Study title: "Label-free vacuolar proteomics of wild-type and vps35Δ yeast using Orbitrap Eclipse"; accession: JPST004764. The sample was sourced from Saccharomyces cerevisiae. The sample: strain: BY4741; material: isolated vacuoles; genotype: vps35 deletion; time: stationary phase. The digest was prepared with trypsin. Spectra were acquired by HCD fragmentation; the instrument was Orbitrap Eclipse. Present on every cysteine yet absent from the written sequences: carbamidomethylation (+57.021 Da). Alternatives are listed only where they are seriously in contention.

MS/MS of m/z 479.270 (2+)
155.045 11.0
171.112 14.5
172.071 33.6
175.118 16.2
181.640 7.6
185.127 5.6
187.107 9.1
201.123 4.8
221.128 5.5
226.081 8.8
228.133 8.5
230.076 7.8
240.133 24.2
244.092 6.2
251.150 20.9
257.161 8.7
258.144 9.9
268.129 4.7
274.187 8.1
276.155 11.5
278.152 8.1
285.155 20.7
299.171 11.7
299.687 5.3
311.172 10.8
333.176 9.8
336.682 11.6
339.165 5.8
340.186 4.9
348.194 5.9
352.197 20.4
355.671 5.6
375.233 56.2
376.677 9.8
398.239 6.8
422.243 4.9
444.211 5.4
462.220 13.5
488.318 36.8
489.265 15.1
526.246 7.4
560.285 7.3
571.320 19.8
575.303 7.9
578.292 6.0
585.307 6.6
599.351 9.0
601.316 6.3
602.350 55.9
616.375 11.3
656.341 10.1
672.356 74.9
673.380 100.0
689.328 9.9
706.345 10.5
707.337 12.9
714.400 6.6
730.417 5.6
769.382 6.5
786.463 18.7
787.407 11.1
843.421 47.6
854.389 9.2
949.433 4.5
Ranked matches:
1) GNIALNVEK (99%)
Cleavages seen: 5 of 8; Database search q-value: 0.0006; Protein: SAGA complex subunit SPT7 (SPT7, P35177); Protein's organism: Saccharomyces cerevisiae
Peak assignments: 673.380 (y6); 602.350 (y5); 172.071 (b2); 285.155 (b3); 786.463 (y7); 489.265 (y4); 299.171 (NIA internal); 276.155 (y2); 155.045 (b2-NH3); 258.144 (y2-H2O); 257.161 (a3); 398.239 (ALNV internal); 339.165 (b4-NH3); 268.129 (b3-NH3)
Likely interfering peptide: LGNPLEGEK, 2+, precursor 478.75. Ions: 171.112 (b2); 333.176 (y3); 462.220 (y4); 575.303 (y5); 672.356 (y6); 843.421 (y8)